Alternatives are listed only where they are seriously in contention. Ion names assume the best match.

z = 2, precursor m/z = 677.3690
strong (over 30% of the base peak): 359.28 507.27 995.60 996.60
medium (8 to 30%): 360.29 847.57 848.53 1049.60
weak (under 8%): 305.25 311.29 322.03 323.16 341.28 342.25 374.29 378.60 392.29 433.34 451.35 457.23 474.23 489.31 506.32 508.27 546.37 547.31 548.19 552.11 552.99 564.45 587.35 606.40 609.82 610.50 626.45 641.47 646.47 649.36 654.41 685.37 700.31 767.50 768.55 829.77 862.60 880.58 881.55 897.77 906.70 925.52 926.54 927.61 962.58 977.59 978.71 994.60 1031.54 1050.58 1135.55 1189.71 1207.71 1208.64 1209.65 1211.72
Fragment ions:
  359.28 y3+
  474.23 y4+
  587.35 y5+
  847.57 y7+
  962.58 y8+
  392.29 b1+
  507.27 b2+
  654.41 b3+
  767.50 b4+
  880.58 b5+
  995.60 b6+
  341.28 y3-H2O+
  489.31 b2-H2O+
  862.60 b5-H2O+
  977.59 b6-H2O+
  360.29 y3+ iso1
  508.27 b2+ iso1
  768.55 b4+ iso1
  848.53 y7+ iso1
  881.55 b5+ iso1
  978.71 b6-H2O+ iso1
  996.60 b6+ iso1
Possible peptides:
- (+304.21)-SDFLLDPSR, 0.99
Modifications: an iTRAQ 8-plex tag on the N-terminus | Chemical formula: C53[13C]7H96N15[15N]O19 | Theoretical neutral mass: 1352.7243 Da | Error: -0.6 ppm | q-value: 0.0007 | Precursor neutral mass: 1352.723 Da | Order not fixed by the main ion series: P7-R9

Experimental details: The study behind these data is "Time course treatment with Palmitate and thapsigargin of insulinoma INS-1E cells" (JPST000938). The specimen is from Rattus rattus. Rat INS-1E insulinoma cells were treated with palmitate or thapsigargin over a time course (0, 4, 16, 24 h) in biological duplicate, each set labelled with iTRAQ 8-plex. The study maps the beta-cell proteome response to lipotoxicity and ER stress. Enzyme used for proteolysis: trypsin. MS instrument: LTQ Orbitrap Velos | fragmentation: CID. Low-resolution MS/MS; allow 0.5 m/z on fragment masses.